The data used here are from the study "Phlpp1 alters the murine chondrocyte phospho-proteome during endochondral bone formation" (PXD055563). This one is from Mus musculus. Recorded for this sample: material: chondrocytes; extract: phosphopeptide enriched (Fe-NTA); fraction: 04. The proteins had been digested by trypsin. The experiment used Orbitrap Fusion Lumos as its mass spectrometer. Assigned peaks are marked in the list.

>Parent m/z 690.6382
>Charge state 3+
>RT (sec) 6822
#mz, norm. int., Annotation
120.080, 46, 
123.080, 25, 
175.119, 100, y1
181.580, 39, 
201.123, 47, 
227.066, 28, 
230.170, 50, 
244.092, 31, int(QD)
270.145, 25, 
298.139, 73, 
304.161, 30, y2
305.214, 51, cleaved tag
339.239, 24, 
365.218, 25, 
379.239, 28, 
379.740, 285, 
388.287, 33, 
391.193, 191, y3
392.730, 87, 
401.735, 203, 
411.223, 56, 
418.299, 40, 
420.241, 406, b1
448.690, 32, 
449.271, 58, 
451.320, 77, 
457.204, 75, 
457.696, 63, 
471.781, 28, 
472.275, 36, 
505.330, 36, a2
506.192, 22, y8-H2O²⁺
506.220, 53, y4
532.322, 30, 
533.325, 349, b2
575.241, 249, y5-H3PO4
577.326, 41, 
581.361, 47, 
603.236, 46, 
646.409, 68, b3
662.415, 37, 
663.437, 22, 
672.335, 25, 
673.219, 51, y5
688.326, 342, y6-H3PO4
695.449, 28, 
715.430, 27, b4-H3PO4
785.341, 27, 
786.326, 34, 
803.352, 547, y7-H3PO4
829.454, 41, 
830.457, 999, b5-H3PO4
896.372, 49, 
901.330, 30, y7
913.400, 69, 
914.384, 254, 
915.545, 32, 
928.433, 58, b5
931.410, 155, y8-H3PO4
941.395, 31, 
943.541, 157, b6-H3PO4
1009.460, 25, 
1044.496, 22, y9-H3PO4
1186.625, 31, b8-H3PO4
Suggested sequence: [TMTpro]-DLLS[Phospho]DLQDIS[Phospho]DSER (99%)
Chemical formula: C73[13C]7H135N19[15N]2O38P2
Calculated mass: 2068.8928 Da
Share of listed intensity explained: 63%